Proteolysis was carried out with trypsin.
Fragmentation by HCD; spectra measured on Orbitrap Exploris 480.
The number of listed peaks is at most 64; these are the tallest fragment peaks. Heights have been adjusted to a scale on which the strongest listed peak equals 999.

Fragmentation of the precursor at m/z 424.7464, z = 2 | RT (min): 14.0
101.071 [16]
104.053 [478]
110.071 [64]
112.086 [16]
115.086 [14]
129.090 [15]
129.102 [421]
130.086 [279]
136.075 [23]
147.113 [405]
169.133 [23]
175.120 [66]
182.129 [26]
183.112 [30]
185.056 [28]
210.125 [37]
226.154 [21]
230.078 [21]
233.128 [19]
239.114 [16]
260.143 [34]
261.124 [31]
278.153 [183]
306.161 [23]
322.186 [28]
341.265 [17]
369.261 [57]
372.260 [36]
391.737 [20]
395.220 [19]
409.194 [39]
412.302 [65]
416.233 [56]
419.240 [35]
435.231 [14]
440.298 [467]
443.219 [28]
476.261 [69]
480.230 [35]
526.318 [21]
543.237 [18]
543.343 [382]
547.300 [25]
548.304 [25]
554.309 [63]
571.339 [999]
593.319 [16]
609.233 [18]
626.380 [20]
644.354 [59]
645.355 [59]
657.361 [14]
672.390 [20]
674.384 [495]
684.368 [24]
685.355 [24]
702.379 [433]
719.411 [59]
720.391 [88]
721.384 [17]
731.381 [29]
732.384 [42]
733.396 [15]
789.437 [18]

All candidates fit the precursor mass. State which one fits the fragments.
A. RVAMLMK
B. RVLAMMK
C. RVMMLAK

It's B: RVLAMMK.

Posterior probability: 0.99
Fragment assignments: b5 at 571.34, a6 at 674.38, imm M at 104.05, b4 at 440.30, b6 at 702.38, y1-18 at 129.10, y1 at 147.11, a5 at 543.34, y1-17 at 130.09, y2 at 278.15, a4 at 412.30, b5-17 at 554.31, b3 at 369.26, precursor-17^2+ at 416.23, y3 at 409.19, y4 at 480.23, y2-18 at 260.14, y2-17 at 261.12, b6-18 at 684.37, b6-17 at 685.36, a3 at 341.27, y5 at 593.32, imm R-17 at 112.09
Likely co-fragmented peptide: DNATHSPAGPFR [z=3] - y1 at 175.12, b2 at 230.08, y2 at 322.19, y3 at 419.24, y4 at 476.26, y5 at 547.30, y6 at 644.35, y7 at 731.38